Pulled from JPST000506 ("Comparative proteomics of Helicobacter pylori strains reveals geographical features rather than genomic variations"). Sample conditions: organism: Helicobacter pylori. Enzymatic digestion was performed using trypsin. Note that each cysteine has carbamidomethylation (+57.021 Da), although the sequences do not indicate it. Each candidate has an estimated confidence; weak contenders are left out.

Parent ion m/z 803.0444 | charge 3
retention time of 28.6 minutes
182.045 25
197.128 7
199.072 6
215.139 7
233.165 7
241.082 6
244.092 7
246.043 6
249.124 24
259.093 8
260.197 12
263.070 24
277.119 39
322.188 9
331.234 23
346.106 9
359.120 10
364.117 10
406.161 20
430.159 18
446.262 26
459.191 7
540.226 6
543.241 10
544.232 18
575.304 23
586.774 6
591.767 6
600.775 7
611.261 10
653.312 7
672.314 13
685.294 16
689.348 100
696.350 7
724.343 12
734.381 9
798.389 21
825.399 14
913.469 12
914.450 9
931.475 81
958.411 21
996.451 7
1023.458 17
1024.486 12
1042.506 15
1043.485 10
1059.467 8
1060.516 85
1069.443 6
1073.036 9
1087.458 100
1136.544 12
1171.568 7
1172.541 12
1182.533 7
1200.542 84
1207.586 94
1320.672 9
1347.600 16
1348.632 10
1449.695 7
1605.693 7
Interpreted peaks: 260.197 (y2), 331.234 (y3), 446.262 (y4), 575.304 (y5), 689.348 (y6), 931.475 (y8), 1060.516 (y9), 1207.586 (y10), 1320.672 (y11), 1073.036 (y18 2+), 263.070 (b2), 364.117 (b3), 685.294 (b6), 798.389 (b7), 958.411 (b8), 1087.458 (b9), 544.232 (b9 2+), 1200.542 (b10), 600.775 (b10 2+), 1347.600 (b11), 1605.693 (b13), 672.314 (y6-NH3), 913.469 (y8-H2O), 914.450 (y8-NH3), 1042.506 (y9-H2O), 1043.485 (y9-NH3), 199.072 (b2-CH4SO), 346.106 (b3-H2O), 459.191 (b4-H2O), 734.381 (b7-CH4SO), 1023.458 (b9-CH4SO), 1069.443 (b9-H2O), 1136.544 (b10-CH4SO), 1182.533 (b10-H2O), 591.767 (b10-H2O 2+), 1059.467 (a9), 1172.541 (a10), 197.128 (int. TI-H2O), 215.139 (int. TI), 241.082 (int. EE-H2O), 244.092 (int. NE), 249.124 (int. FE-CO), 259.093 (int. EE), 277.119 (int. FE), 322.188 (int. IAH), 359.120 (int. NED), 406.161 (int. FEE), 430.159 (int. NEDA), 540.226 (int. HLCE)
Proposed sequence: DM[Oxidation]TIAHLCEIFEEINEDALK, near certain, 99%
PTMs: oxidation on M2 | Calculated monoisotopic mass: 2406.1083 Da | Mass error: +1.3 ppm | Share of listed intensity explained: 88% | Backbone bonds with an ion: 15 of 19 | Precursor neutral mass: 2406.111 Da | Order taken from the database: D1-M2, I4-H6, L19-K20